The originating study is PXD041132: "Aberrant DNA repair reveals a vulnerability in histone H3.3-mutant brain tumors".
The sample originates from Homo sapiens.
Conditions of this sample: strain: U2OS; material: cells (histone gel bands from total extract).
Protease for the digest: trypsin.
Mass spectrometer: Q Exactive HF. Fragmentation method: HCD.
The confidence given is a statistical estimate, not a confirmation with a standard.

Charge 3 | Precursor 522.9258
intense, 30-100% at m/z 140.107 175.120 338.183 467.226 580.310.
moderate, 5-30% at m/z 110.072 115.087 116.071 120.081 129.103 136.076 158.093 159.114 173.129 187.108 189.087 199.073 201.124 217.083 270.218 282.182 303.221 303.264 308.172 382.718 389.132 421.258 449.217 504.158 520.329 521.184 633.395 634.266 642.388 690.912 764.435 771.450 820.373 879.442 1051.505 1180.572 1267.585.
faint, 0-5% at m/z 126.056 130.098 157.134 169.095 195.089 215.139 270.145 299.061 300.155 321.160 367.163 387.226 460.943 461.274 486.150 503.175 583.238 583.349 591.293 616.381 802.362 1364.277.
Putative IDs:
1. VSISEGDDK(prop)IEYR (probable)
Formula: C67H107N17O26
Calculated monoisotopic mass: 1565.7573 Da
Precursor mass error: -1.1 ppm
Share of listed intensity explained: 59%
Source protein: rRNA 2'-O-methyltransferase fibrillarin (FBL, P22087)
Protein positions: 123-135
Order taken from the database: V1-S2, G6-D8
Assigned peaks:
467.226: y(3)
580.310: y(4)
338.183: y(2)
175.120: y(1)
1051.505: y(8)
173.129: internal-SI-28
187.108: b(2)
217.083: internal-SE
1267.585: y(10)
764.435: y(5)
201.124: internal-SI
158.093: y(1)-17
189.087: internal-SE-28
449.217: y(3)-18
159.114: a(2)
282.182: b(3)-18
136.076: imm Y
389.132: internal-SEGD
382.718: y(5)^2
199.073: internal-SE-18
321.160: y(2)-17
387.226: b(4)
169.095: b(2)-18
300.155: internal-DK(prop)